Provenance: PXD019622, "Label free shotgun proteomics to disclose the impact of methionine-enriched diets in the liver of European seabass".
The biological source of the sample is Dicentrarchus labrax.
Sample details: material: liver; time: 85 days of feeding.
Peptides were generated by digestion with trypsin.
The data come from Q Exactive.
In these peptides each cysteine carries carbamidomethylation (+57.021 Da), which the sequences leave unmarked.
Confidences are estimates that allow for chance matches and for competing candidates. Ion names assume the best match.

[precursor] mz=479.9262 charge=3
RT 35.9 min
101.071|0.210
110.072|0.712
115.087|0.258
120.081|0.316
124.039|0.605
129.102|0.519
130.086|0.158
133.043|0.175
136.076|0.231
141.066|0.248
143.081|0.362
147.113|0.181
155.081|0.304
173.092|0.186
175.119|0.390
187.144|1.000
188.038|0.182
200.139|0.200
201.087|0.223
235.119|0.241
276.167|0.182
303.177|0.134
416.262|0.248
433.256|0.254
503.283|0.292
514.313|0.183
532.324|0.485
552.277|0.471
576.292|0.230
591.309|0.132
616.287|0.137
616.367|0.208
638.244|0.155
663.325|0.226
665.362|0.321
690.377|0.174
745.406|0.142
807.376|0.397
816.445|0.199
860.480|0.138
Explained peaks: 101.071 imm. Q | 110.072 imm. H | 133.043 imm. C(cam) | 175.119 y1+ | 235.119 b2+ | 303.177 y2+ | 416.262 y3+ | 433.256 b4+ | 514.313 b5-H2O+ | 532.324 b5+ | 576.292 y4+ | 663.325 y5+ | 807.376 y7+
Best match: HPVVVVGSSCLQR, probability 0.99
Formula: C61H104N20O18S | Monoisotopic mass: 1436.7558 Da | Precursor error: +0.7 ppm | Intensity explained: 34% | Backbone bonds with an ion: 9 of 12 | Neutral mass: 1436.757 Da | Residues whose order the peaks leave open: H1-P2, G7-S8